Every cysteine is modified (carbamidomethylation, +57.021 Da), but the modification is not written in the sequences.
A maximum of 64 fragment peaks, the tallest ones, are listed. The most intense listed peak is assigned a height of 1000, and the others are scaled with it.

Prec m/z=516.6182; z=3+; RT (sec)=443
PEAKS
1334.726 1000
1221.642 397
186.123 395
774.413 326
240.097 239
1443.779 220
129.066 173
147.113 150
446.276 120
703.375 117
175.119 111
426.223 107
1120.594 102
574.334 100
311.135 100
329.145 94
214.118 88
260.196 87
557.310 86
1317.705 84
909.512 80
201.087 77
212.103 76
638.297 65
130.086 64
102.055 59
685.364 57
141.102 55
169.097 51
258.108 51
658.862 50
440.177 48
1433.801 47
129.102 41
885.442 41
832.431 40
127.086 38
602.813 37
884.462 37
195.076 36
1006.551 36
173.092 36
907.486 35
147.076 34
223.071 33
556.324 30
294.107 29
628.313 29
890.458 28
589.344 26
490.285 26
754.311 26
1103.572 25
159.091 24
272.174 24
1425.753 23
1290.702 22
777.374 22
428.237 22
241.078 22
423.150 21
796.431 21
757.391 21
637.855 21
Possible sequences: {"NVLTNVLRPDNHR": "confident, 99%"}
Molecular formula: C65H110N24O20
Monoisotopic mass: 1546.8328 Da
Share of listed intensity explained: 45%
Measured neutral mass: 1546.833 Da
Labelled peaks: [(175.119, "y1"), (186.123, "a2"), (214.118, "b2"), (426.223, "y3"), (602.813, "y10-NH3++"), (638.297, "y5"), (658.862, "y11-H2O++"), (777.374, "y6-NH3"), (890.458, "y7-NH3"), (907.486, "y7"), (1006.551, "y8"), (1103.572, "y9-NH3"), (1120.594, "y9"), (1221.642, "y10"), (1317.705, "y11-NH3"), (1334.726, "y11"), (1433.801, "y12")]
Probable second peptide in the scan: EQAEQWLK, charge 2, m/z 516.26; its peaks: y1 147.113, b2 258.108, y2 260.196, b3 329.145, y3 446.276, y4 574.334, y5 703.375, y6 774.413

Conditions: Protease used: trypsin. The experiment used Orbitrap Fusion Lumos as its mass spectrometer.